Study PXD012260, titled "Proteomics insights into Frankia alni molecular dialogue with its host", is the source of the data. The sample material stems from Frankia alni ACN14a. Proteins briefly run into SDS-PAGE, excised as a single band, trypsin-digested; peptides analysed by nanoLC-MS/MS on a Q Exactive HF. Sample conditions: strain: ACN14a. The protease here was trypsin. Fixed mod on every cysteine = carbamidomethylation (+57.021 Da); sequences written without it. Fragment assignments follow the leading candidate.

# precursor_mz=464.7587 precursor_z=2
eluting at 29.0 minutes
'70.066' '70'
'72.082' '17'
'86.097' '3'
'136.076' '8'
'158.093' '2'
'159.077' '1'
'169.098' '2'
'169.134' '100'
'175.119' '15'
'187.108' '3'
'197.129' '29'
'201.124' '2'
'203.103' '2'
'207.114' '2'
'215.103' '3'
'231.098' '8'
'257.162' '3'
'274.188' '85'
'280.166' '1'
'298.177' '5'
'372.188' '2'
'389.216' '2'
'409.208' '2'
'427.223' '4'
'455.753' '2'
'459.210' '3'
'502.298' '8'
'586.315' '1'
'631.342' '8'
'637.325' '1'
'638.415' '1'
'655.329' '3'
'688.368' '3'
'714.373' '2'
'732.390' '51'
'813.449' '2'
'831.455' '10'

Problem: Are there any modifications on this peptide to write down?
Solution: No reportable modification.

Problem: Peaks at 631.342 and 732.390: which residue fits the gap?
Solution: The observed gap, 101.048, agrees with the residue mass of threonine (T), 101.048.

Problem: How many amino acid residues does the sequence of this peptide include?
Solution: Number of residues: 8.

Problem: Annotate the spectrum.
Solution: y1 +R = 175.12, y2 +V = 274.19, y3 +D = 389.22, y4 +I = 502.30, y5 +E = 631.34, y6 +T = 732.39, y7 +V = 831.46, b2 +PV = 197.13, b3 +T = 298.18, b4 +E = 427.22, b6 +ID = 655.33, y1-NH3 = 158.09, y2-NH3 = 257.16, y3-NH3 = 372.19, y6-H2O = 714.37, y7-H2O = 813.45, b3-H2O = 280.17, b4-H2O = 409.21, b6-H2O = 637.33, a2 = 169.13, prec-H2O++ = 455.75, internal DV-CO = 187.11, internal VT = 201.12, internal TE-CO = 203.10, internal DV = 215.10, internal TE = 231.10, internal TEID = 459.21, P immonium = 70.07, V immonium = 72.08, L/I immonium = 86.10

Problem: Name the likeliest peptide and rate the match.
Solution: PVTEIDVR 99%

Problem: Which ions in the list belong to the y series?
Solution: y1, y2, y3, y4, y5, y6 and y7.